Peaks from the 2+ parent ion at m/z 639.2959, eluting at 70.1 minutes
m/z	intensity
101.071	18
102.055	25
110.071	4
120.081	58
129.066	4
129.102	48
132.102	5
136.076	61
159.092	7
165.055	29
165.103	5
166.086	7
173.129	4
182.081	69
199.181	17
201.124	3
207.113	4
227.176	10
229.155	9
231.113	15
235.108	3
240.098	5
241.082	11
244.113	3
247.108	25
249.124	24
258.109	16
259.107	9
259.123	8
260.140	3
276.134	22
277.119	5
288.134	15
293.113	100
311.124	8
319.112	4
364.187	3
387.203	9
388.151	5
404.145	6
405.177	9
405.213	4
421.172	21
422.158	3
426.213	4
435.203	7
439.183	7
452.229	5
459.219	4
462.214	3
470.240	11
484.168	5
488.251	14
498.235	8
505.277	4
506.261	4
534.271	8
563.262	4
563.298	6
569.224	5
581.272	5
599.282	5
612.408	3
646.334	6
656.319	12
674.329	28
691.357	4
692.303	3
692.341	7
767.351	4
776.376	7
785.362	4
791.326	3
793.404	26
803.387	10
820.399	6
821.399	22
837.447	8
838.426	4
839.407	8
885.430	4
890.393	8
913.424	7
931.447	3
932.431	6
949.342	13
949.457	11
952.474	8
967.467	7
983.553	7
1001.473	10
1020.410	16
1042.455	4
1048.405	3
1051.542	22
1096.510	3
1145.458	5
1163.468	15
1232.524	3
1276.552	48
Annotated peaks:
182.081,y1 +Y
311.124,y2 +E
439.183,y3 +Q
1001.473,y7
277.119,b2 +EF
405.213,b3 +K
506.261,b4 +T
692.341,b5 +W
839.407,b6 +F
967.467,b7 +Q
1096.510,b8 +E
293.113,y2-H2O
421.172,y3-H2O
422.158,y3-NH3
569.224,y4-NH3
259.107,b2-H2O
387.203,b3-H2O
488.251,b4-H2O
674.329,b5-H2O
821.399,b6-H2O
949.457,b7-H2O
102.055,a1
249.124,a2
240.098,int. QE-H2O
258.109,int. QE
260.140,int. TW-CO
276.134,int. FQ
288.134,int. TW
405.177,int. FQE
435.203,int. TWF
462.214,int. WFQ
563.262,int. TWFQ
563.298,int. FKTW
101.071,immonium Q
120.081,immonium F
136.076,immonium Y
159.092,immonium W
Best candidate: EFKTWFQEY
How sure: 0.99
Modified residues: none; Formula: C63H80N12O17; Theoretical neutral mass: 1276.5764 Da; Precursor error: +0.6 ppm; Explained intensity: 53%; Backbone bonds with an ion: 7 of 8; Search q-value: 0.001; Protein's organism: Homo sapiens; Order not fixed by the main ion series: E1-F2
Probable co-eluting peptide: LIVDSRELGYL (2+, m/z 639.36): y1 132.102, b2 227.176, y7 837.447, y8 952.474, b9 983.553, y9 1051.542

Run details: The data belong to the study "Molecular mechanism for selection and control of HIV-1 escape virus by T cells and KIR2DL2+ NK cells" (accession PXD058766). The study's record names Homo sapiens and Human immunodeficiency virus 1. Recorded for this sample: strain: CD4.221-C*12:02; material: B lymphoblastoid cells; treatment: HIV-1 NL4-3 PolV472A infection; genotype: virus Pol V472A mutant; time: 3 days post infection; extract: HLA class I peptides (W6/32 immunoprecipitation); fraction: even fraction pool. Digestion enzyme: none used. The instrument was Q Exactive HF.